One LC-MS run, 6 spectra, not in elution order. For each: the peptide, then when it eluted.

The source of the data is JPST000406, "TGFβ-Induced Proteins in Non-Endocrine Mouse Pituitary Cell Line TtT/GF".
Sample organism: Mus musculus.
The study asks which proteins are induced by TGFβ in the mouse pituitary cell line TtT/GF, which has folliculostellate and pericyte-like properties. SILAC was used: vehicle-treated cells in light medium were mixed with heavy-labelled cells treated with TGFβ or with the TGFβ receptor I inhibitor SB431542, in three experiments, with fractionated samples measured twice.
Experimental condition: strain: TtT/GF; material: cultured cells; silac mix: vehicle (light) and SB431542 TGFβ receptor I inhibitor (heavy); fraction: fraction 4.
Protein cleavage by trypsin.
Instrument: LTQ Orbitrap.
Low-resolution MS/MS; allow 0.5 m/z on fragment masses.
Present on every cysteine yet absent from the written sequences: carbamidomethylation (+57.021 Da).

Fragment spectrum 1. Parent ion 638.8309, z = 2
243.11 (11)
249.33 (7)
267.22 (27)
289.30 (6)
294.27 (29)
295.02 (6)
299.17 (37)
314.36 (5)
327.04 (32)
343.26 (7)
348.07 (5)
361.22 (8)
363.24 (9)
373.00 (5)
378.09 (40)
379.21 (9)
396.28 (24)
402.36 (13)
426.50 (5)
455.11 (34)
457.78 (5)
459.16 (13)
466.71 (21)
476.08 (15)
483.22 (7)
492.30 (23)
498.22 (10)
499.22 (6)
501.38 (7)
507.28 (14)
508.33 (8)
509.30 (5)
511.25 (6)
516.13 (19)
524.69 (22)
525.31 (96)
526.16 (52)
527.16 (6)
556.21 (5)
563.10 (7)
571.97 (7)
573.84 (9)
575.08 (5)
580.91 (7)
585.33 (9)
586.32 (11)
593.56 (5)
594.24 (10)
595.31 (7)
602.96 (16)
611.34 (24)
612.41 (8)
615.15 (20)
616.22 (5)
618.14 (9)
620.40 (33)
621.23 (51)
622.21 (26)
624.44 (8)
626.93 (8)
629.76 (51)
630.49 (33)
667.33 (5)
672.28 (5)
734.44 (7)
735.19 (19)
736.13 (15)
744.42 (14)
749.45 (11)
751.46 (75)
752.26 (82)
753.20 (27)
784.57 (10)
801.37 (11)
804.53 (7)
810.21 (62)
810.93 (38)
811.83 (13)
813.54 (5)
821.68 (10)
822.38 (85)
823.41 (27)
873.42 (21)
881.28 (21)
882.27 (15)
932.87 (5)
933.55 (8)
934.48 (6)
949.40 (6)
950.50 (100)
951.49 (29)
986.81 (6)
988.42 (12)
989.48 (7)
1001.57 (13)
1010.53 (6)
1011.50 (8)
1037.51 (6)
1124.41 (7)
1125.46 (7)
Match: YYQAILEENK[+6.0201]
Confidence in the match: 99%
What each peak is: y2 267.22 | y3 396.28 | y4 525.31 | y6 751.46 | y7 822.38 | y8 950.50 | b2 327.04 | b3 455.11 | b6 752.26 | b7 881.28 | b8 1010.53 | b9 1124.41 | y4-18 507.28 | y7-18 804.53 | y8-17 933.55 | a2 299.17 | a4 498.22 | b5-18 or y5-17 621.23 | precursor-18^2 629.76 | b6 M+1 753.20 | y7 M+1 823.41 | b7 M+1 882.27 | y8-17 M+1 934.48 | y8 M+1 951.49
Retention time: 44.5 min

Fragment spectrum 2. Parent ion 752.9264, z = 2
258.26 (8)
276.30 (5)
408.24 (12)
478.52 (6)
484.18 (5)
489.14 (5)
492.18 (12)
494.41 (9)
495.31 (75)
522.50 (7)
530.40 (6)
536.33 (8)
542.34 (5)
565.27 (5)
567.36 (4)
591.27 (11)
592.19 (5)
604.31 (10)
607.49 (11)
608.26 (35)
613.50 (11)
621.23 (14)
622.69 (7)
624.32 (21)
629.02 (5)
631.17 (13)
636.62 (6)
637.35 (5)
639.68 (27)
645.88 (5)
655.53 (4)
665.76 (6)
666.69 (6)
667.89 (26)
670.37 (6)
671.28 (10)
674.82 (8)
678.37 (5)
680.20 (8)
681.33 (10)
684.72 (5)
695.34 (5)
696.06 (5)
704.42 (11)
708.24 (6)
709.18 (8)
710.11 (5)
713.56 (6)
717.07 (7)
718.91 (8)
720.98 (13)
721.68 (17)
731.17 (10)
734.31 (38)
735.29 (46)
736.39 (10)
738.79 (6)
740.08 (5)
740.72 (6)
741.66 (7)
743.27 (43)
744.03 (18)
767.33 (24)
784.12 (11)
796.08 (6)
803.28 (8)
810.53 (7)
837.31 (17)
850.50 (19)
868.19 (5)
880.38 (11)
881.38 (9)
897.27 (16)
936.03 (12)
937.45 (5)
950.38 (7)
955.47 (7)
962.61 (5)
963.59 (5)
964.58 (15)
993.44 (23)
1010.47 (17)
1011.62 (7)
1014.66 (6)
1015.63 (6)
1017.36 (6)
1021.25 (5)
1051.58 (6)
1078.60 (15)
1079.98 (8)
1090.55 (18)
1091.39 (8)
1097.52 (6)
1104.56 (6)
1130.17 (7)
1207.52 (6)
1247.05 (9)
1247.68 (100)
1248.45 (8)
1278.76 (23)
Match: LLAENNEIISNIR[+6.0201]
Confidence in the match: 99%
What each peak is: y3 408.24 | y4 495.31 | y5 608.26 | y6 721.68 | y7 850.50 | y8 964.58 | y9 1078.60 | y10 1207.52 | y10^2 604.31 | y11 1278.76 | b6 655.53 | b8 897.27 | b9 1010.47 | b10 1097.52 | y2-18 276.30 | y5-17 591.27 | y6-17 704.42 | b6-18 637.35 | b7-17 767.33 | b8-17 880.38 | b9-17 993.44 | y5-17 M+1 592.19 | b9 M+1 1011.62
Retention time: 59.5 min

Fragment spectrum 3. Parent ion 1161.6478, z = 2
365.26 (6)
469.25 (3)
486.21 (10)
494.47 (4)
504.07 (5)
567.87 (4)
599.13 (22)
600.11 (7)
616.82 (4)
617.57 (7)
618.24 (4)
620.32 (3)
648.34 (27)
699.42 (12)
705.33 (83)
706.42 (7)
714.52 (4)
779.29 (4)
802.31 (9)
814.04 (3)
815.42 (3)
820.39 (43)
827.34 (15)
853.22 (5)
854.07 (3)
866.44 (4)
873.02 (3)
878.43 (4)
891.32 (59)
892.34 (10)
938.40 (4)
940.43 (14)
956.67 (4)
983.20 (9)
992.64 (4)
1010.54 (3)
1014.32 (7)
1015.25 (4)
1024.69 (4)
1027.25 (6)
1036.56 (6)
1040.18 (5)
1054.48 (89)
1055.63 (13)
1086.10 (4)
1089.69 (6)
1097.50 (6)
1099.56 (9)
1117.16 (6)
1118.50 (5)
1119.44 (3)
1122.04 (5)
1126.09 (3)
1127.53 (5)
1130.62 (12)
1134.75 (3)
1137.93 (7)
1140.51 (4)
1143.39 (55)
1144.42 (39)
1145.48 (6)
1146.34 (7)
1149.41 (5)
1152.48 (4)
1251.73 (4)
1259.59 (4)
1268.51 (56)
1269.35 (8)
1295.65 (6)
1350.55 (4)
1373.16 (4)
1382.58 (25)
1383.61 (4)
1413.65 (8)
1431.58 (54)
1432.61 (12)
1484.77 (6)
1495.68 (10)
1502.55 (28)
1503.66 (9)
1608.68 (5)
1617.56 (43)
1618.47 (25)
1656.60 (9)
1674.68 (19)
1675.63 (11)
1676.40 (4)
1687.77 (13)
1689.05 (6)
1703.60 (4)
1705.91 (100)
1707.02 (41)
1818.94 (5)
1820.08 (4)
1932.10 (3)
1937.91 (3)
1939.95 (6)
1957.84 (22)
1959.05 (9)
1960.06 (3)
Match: TAAFLLPILSQIYADGPGEALR[+6.0201]
Confidence in the match: 99%
What each peak is: y3 365.26 | y7 705.33 | y8 820.39 | y9 891.32 | y10 1054.48 | y12 1295.65 | y13 1382.58 | y14 1495.68 | y15 1608.68 | y16 1705.91 | y17 1818.94 | y18 1932.10 | y19^2 1040.18 | b5 504.07 | b8 827.34 | b9 940.43 | b12 1268.51 | b13 1431.58 | b14 1502.55 | b15 1617.56 | b16 1674.68 | b19 1957.84 | y8-18 802.31 | y11-18 1149.41 | y16-18 1687.77 | b5-18 486.21 | b6-18 599.13 | b12-17 1251.73 | b13-18 1413.65 | b14-18 1484.77 | b16-18 1656.60 | b19-18 1939.95 | a11 1127.53 | y6 or y12^2 648.34 | precursor-18^2 1152.48 | b6-18 M+1 600.11 | y7 M+1 706.42 | y9 M+1 892.34 | y10 M+1 1055.63 | b12 M+1 1269.35 | y13 M+1 1383.61 | b13 M+1 1432.61 | b14 M+1 1503.66 | b15 M+1 1618.47 | b16 M+1 1675.63 | y16 M+1 1707.02 | y17 M+1 1820.08
Retention time: 122.3 min

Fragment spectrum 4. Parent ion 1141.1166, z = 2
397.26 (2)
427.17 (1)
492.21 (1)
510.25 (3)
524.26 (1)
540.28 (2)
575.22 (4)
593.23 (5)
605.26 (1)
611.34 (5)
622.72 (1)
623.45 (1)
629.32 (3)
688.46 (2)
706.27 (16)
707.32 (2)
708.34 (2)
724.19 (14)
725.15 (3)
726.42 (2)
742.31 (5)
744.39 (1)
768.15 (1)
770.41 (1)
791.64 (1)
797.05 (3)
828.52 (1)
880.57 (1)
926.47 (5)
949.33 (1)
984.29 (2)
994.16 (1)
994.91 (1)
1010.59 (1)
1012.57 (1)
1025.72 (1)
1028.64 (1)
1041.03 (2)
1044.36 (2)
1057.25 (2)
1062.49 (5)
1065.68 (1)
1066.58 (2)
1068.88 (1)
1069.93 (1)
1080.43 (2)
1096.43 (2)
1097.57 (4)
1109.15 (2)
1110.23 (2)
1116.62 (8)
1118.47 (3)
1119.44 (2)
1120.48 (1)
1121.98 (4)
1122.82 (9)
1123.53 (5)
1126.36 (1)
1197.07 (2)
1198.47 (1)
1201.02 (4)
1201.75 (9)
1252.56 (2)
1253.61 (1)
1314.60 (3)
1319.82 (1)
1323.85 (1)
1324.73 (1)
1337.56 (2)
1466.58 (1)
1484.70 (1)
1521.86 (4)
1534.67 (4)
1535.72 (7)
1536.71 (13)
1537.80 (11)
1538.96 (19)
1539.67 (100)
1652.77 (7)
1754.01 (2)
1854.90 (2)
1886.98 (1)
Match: SLLLTTIPQIGSMEWSETLR[+6.0201]
Confidence in the match: 99%
What each peak is: y7 926.47 | y10 1201.75 | y11 1314.60 | y13 1539.67 | y18^2 1041.03 | y19^2 1097.57 | b6 629.32 | b7 742.31 | y5-18 593.23 | b5-18 510.25 | b10-18 1062.49
Retention time: 111.0 min

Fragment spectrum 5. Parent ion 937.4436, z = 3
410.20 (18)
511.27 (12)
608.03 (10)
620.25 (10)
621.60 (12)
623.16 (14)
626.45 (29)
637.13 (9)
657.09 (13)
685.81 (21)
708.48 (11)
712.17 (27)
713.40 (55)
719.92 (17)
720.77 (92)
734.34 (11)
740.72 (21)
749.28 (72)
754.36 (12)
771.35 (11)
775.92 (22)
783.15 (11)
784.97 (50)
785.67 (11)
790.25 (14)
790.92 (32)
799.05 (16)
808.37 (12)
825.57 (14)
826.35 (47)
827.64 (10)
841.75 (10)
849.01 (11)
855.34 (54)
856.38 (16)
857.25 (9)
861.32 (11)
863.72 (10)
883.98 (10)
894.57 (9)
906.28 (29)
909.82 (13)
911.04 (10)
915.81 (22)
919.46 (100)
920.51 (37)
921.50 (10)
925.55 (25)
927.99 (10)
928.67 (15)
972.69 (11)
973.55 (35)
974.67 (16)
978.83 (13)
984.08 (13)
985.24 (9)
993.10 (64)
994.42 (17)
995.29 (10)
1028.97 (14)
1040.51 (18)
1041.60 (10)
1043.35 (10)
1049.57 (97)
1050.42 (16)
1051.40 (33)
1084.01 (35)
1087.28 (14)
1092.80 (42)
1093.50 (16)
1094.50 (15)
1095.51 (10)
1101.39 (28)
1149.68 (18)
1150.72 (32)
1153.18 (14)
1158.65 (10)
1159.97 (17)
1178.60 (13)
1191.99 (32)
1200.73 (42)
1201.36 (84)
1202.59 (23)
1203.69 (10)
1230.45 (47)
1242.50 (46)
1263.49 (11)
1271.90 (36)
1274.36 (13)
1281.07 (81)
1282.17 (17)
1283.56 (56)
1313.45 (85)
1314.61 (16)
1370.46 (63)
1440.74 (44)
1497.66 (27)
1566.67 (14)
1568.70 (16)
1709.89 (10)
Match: AIHMALDCCGIAGPLEQFISDTCPK[+6.0201]
Confidence in the match: 99%
What each peak is: y3 410.20 | y4 511.27 | y6 713.40 | y7 826.35 | y8 973.55 | y10 1230.45 | y12 1440.74 | y12^2 720.77 | y13 1497.66 | y13^2 749.28 | y14 1568.70 | y14^2 784.97 | y15^2 841.75 | b6 637.13 | b11 1242.50 | b13^2 685.81 | b15^2 790.92 | b16 1709.89 | b16^2 855.34 | b17^2 919.46 | b18^2 993.10 | b19^2 1049.57 | b20^2 1092.80 | b21^2 1150.72 | b22^2 1201.36 | b23^2 1281.07 | y7-18 808.37 | b18-18^2 984.08 | b20-18^2 1084.01 | b14^2 or b7-18 734.34 | y9 or a10 1101.39 | b12 or y23^2 1313.45 | b13 or y24^2 1370.46 | y8 M+1 974.67
Retention time: 106.0 min

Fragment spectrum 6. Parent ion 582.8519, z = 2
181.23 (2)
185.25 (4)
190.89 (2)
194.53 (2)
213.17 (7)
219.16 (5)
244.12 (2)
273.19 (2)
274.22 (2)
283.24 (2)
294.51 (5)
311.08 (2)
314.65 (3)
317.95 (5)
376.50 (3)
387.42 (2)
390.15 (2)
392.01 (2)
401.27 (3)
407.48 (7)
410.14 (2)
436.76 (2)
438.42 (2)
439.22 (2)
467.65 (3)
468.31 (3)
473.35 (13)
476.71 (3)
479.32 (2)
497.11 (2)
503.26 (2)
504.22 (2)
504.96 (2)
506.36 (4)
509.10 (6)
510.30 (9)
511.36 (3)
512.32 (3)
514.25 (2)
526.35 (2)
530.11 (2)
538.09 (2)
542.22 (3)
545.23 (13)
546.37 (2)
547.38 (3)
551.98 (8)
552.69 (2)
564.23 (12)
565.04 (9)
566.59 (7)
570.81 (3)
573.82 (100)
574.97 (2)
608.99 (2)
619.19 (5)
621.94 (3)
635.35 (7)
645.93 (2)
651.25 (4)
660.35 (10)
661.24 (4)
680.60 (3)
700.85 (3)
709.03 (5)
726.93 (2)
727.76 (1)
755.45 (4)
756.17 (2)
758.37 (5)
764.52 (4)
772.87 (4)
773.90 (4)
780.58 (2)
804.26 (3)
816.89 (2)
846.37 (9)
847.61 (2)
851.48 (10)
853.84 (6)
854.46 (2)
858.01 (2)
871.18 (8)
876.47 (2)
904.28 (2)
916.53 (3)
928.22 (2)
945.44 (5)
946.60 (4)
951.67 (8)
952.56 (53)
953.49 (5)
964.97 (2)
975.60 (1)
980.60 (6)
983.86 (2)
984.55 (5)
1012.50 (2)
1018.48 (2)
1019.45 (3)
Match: IVTSEEVIIR[+6.0201]
Confidence in the match: 99%
What each peak is: y4 506.36 | y5 635.35 | y6 764.52 | y7 851.48 | y8 952.56 | b2 213.17 | b4 401.27 | b7 758.37 | b9 984.55 | b5-18 512.32 | a2 185.25 | precursor-18^2 573.82 | y8 M+1 953.49
Retention time: 47.0 min